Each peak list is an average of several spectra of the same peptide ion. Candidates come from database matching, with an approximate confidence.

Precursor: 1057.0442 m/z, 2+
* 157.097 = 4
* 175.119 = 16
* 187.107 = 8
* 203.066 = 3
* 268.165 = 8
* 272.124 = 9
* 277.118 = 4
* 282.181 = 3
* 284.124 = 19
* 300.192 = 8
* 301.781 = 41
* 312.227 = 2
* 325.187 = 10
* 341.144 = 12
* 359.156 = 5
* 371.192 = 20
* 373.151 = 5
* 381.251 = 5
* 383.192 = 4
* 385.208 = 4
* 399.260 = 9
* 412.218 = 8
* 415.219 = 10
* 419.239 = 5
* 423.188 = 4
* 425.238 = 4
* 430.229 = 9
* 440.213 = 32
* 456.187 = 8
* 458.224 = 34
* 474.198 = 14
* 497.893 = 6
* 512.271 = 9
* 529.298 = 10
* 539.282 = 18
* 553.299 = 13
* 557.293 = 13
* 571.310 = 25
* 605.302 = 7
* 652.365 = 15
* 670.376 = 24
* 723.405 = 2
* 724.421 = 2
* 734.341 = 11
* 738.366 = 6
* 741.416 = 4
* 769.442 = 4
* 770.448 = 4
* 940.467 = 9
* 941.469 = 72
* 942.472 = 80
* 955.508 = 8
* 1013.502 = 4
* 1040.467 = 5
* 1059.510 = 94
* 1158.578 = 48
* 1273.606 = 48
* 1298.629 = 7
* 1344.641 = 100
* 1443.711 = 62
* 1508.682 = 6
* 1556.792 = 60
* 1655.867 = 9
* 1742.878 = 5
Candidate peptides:
* VGVDSVLVADVPVEES(+27.99)APFR, probability 99%
Modifications: formylation on S16
Elemental formula: C94H149N23O32
Cleavages seen: 13 of 19
Source protein: Tryptophan synthase alpha chain (trpA, P0A877)
Peak assignments:
* 157.097 = 4 = b2
* 175.119 = 16 = y1
* 187.107 = 8 = internal SV
* 203.066 = 3 = internal DS
* 268.165 = 8 = unknown
* 272.124 = 9 = internal GVD
* 277.118 = 4 = unknown
* 282.181 = 3 = internal SVL-H2O
* 284.124 = 19 = internal S(+27.99)AP
* 300.192 = 8 = internal SVL
* 301.781 = 41 = unknown
* 312.227 = 2 = internal VLV
* 325.187 = 10 = unknown
* 341.144 = 12 = unknown
* 359.156 = 5 = internal GVDS
* 371.192 = 20 = b4
* 373.151 = 5 = unknown
* 381.251 = 5 = unknown
* 383.192 = 4 = internal ADVP
* 385.208 = 4 = internal VADV
* 399.260 = 9 = internal SVLV
* 412.218 = 8 = unknown
* 415.219 = 10 = internal DSVL
* 419.239 = 5 = y3
* 423.188 = 4 = unknown
* 425.238 = 4 = internal VPVE
* 430.229 = 9 = a5
* 440.213 = 32 = b5-H2O
* 456.187 = 8 = unknown
* 458.224 = 34 = b5
* 474.198 = 14 = unknown
* 497.893 = 6 = unknown
* 512.271 = 9 = unknown
* 529.298 = 10 = a6
* 539.282 = 18 = b6-H2O
* 553.299 = 13 = unknown
* 557.293 = 13 = b6
* 571.310 = 25 = unknown
* 605.302 = 7 = y5
* 652.365 = 15 = b7-H2O
* 670.376 = 24 = b7
* 723.405 = 2 = unknown
* 724.421 = 2 = unknown
* 734.341 = 11 = y6
* 738.366 = 6 = unknown
* 741.416 = 4 = unknown
* 769.442 = 4 = b8
* 770.448 = 4 = unknown
* 940.467 = 9 = unknown
* 941.469 = 72 = unknown
* 942.472 = 80 = unknown
* 955.508 = 8 = b10
* 1013.502 = 4 = unknown
* 1040.467 = 5 = unknown
* 1059.510 = 94 = y9
* 1158.578 = 48 = y10
* 1273.606 = 48 = y11
* 1298.629 = 7 = unknown
* 1344.641 = 100 = y12
* 1443.711 = 62 = y13
* 1508.682 = 6 = unknown
* 1556.792 = 60 = y14
* 1655.867 = 9 = y15
* 1742.878 = 5 = unknown

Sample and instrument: The origin of the sample is Escherichia coli. Fragmentation | HCD.